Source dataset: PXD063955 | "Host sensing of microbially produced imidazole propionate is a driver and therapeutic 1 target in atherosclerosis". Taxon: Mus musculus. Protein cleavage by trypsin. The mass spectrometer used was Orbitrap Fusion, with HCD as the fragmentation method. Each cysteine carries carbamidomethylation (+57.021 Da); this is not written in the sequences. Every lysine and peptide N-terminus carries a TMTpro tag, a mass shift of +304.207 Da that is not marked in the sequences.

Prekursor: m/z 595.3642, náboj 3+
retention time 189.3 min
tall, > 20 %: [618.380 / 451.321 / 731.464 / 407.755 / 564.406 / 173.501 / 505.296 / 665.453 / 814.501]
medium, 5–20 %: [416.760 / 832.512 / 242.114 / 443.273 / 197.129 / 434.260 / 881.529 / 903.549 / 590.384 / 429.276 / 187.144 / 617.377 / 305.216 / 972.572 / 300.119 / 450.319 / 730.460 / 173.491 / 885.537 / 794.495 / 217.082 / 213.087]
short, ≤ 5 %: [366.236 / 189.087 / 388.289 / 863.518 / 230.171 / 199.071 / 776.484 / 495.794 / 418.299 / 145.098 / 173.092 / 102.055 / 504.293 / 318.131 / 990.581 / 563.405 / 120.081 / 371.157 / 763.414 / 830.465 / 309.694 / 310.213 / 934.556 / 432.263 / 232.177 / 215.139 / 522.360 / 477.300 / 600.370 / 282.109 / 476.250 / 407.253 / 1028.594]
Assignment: EALITASETLK (probable)
Theoretical neutral mass: 1783.0588 Da
Mass error: +6.7 ppm
Share of listed intensity explained: 70%
Backbone bonds with an ion: 10 of 10
Protein: Structural maintenance of chromosomes protein 4 (Smc4, Q8CG47)
Protein positions: 523-533
Taxon: Mus musculus
Measured neutral mass: 1783.071 Da
Order not shown by the fragments: none
Peak annotations: 451.321 = y1; 564.406 = y2; 665.453 = y3; 794.495 = y4; 881.529 = y5; 434.260 = b1; 505.296 = b2; 618.380 = b3; 731.464 = b4; 832.512 = b5; 903.549 = b6; 990.581 = b7; 776.484 = y4-18; 863.518 = y5-18; 432.263 = y5-18^2+; 934.556 = y6-18; 600.370 = b3-18; 814.501 = b5-18; 885.537 = b6-18; 972.572 = b7-18; 477.300 = a2; 590.384 = a3; 145.098 = internal TA-28; 173.092 = internal TA; 187.144 = internal IT-28; 189.087 = internal SE-28; 197.129 = internal IT-18; 199.071 = internal SE-18; 215.139 = internal IT; 217.082 = internal SE; 300.119 = internal SET-18; 318.131 = internal SET; 102.055 = imm E; 305.216 = cleaved tag